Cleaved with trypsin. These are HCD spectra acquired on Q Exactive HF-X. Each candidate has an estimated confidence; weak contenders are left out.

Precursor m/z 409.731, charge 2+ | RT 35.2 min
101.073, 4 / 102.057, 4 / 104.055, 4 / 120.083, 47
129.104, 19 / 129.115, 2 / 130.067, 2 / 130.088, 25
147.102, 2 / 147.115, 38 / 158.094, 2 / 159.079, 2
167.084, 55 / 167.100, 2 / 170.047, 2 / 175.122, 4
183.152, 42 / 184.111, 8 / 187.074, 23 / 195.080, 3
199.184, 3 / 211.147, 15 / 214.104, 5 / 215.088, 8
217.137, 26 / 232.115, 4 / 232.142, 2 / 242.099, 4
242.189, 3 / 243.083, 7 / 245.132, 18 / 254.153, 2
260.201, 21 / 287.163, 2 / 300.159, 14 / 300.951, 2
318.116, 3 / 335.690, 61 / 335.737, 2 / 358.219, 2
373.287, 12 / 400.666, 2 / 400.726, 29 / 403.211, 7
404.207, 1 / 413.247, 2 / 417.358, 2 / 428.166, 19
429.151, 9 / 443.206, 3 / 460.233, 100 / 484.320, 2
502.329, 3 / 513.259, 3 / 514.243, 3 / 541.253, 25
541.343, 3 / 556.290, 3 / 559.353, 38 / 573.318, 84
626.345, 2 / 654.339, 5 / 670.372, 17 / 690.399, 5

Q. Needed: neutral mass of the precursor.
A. 817.447 Da, obtained as 2 × (m/z − 1.00728).

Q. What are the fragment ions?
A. 101.073 (a1); 102.057 (imm E); 104.055 (imm M); 129.104 (y1-H2O); 130.088 (y1-NH3); 147.115 (y1); 232.115 (a2); 242.099 (b2-H2O); 242.189 (y2-H2O); 243.083 (b2-NH3); 260.201 (y2); 300.159 (internal GEI); 318.116 (internal MGE); 373.287 (y3); 400.726 (p-H2O++); 413.247 (internal GEII); 428.166 (b4-H2O); 429.151 (b4-NH3); 484.320 (y4-H2O); 502.329 (y4); 541.253 (b5-H2O); 541.343 (y5-H2O); 559.353 (y5); 654.339 (b6-H2O); 690.399 (y6)

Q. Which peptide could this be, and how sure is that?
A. QMGEIIK
Match confidence: 0.99
Other possibilities: none close
Likely interfering peptide: FPLGGNGR (2+), giving 175.122 (y1); 232.142 (y2); 245.132 (b2); 358.219 (b3); 403.211 (y4); 460.233 (y5); 573.318 (y6); 670.372 (y7)